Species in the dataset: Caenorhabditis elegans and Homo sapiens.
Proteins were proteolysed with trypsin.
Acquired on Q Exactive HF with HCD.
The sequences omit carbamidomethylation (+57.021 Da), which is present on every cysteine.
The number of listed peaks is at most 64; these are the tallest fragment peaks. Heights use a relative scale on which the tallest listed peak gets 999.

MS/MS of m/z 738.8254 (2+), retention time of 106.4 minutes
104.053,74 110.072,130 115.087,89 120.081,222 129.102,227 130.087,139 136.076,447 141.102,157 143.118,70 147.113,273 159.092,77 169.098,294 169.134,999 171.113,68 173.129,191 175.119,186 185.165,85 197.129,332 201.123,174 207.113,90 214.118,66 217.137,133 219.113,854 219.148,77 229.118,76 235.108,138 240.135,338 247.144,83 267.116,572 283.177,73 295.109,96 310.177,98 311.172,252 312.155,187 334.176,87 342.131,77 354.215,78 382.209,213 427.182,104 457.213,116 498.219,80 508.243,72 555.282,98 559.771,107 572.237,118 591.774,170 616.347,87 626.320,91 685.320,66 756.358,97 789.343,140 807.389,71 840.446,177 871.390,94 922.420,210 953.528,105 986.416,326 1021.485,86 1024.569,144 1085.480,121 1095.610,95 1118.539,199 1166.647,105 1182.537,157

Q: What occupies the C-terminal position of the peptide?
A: Lysine, symbol K.

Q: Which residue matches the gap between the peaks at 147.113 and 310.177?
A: Gap 163.064: tyrosine (Y), residue mass 163.063.

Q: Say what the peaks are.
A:
147.11 y1+
310.18 y2+
457.21 y3+
572.24 y4+
685.32 y5+
756.36 y6+
871.39 y7+
986.42 y8+
1085.48 y9+
1182.54 y10+
591.77 y10++
295.11 b2+
129.10 y1-H2O+
130.09 y1-NH3+
508.24 y4-CH4SO+
807.39 y7-CH4SO+
922.42 y8-CH4SO+
1021.49 y9-CH4SO+
1118.54 y10-CH4SO+
559.77 y10-CH4SO++
267.12 a2+
312.16 int PVD
427.18 int PVDD
498.22 int PVDDA
104.05 M immonium
136.08 Y immonium

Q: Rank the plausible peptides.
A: YMPVDDALDM(+15.99)YK
Match probability: 99%